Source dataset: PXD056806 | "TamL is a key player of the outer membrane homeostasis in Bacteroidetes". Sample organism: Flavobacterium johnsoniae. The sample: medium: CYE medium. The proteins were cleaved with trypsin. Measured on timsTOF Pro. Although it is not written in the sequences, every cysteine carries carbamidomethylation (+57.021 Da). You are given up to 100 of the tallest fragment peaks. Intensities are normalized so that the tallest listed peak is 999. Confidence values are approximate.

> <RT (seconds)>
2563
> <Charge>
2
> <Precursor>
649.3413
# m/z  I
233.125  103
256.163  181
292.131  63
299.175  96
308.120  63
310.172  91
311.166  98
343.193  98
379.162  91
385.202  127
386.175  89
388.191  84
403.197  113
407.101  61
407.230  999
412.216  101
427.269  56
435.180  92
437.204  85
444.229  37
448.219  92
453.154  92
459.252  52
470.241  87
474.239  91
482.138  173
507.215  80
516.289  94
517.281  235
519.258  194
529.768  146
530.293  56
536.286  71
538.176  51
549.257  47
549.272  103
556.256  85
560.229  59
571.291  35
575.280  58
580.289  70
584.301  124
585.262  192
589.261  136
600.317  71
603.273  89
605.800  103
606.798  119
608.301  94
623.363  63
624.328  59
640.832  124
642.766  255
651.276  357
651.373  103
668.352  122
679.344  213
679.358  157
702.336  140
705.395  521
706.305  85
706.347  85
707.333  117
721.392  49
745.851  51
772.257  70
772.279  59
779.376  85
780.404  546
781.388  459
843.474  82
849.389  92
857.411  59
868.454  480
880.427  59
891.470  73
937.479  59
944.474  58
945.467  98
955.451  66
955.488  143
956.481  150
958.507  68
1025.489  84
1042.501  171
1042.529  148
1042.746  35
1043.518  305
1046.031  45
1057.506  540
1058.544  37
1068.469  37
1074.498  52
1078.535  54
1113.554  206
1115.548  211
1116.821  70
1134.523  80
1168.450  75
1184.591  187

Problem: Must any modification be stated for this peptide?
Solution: No.

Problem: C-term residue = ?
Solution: Lysine [K].

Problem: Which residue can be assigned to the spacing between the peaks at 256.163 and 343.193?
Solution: The observed gap, 87.030, agrees with the residue mass of serine (S), 87.032.

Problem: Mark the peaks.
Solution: 310.17 is y2+ +YK | 407.23 is y3+ +P | 705.40 is y6+ +GLQ | 868.45 is y7+ +Y | 955.49 is y8+ +S | 1042.53 is y9+ +S | 1113.55 is y10+ +A | 1184.59 is y11+ +A | 256.16 is b3+ +LAA | 343.19 is b4+ +S | 891.47 is b9+ | 937.48 is y8-H2O+ | 1025.49 is y9-NH3+ | 412.22 is b5-H2O+ | 575.28 is b6-H2O+ | 640.83 is prec-NH3++

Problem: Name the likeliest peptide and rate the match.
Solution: LAASSYGLQPYK
Chance of being right: 0.99

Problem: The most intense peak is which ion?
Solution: That peak, m/z 407.230, is y3+: the last 3 residues (PYK), charge 1+.